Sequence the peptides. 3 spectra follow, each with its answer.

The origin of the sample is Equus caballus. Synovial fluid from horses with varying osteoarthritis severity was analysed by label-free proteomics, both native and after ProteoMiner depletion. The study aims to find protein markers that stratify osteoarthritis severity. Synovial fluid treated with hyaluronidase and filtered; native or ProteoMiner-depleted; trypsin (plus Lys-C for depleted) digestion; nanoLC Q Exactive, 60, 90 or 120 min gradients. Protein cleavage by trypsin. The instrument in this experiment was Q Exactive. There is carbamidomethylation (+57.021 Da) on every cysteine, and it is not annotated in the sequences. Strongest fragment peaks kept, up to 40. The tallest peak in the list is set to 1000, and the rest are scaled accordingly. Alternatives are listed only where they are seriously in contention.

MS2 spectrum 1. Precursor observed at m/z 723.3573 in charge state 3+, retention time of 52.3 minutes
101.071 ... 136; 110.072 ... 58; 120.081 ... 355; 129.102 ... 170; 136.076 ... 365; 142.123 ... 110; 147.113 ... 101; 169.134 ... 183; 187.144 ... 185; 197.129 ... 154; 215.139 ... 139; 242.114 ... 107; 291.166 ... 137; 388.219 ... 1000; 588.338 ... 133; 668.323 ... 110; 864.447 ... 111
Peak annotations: 147.113 -> y1, 291.166 -> y3, 388.219 -> y4, 588.338 -> y6, 864.447 -> y8, 215.139 -> b2, 129.102 -> y1-H2O, 197.129 -> b2-H2O, 187.144 -> a2, 242.114 -> int. PGS, 101.071 -> imm. Q, 120.081 -> imm. F, 136.076 -> imm. Y
Ranked matches:
1. ITYGETGGNSPVQEFTVPGSK, probable

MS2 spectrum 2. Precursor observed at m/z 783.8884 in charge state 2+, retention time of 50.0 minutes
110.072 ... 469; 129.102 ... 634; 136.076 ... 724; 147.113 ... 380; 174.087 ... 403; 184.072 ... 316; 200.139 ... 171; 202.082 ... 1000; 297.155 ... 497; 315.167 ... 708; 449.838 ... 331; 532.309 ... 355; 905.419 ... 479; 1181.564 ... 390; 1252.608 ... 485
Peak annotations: 147.113 -> y1, 532.309 -> y5, 905.419 -> y8, 1181.564 -> y10, 1252.608 -> y11, 202.082 -> b2, 315.167 -> b3, 129.102 -> y1-H2O, 184.072 -> b2-H2O, 297.155 -> b3-H2O, 174.087 -> a2, 136.076 -> imm. Y
Ranked matches:
1. NSIAYLDEETGNLK, probable

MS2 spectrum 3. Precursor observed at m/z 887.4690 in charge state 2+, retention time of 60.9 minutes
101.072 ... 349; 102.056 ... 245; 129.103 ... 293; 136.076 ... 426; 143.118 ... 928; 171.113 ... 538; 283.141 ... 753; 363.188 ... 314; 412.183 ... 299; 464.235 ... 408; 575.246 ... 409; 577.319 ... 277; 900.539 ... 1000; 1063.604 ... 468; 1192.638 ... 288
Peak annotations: 363.188 -> y3, 464.235 -> y4, 577.319 -> y5, 900.539 -> y8, 1063.604 -> y9, 1192.638 -> y10, 171.113 -> b2, 129.103 -> y1-H2O, 143.118 -> a2, 283.141 -> int. PGQ, 412.183 -> int. EPGQ, 575.246 -> int. PGQEY, 101.072 -> imm. Q, 102.056 -> imm. E, 136.076 -> imm. Y
Ranked matches:
1. GLEPGQEYPILLTSEK, probable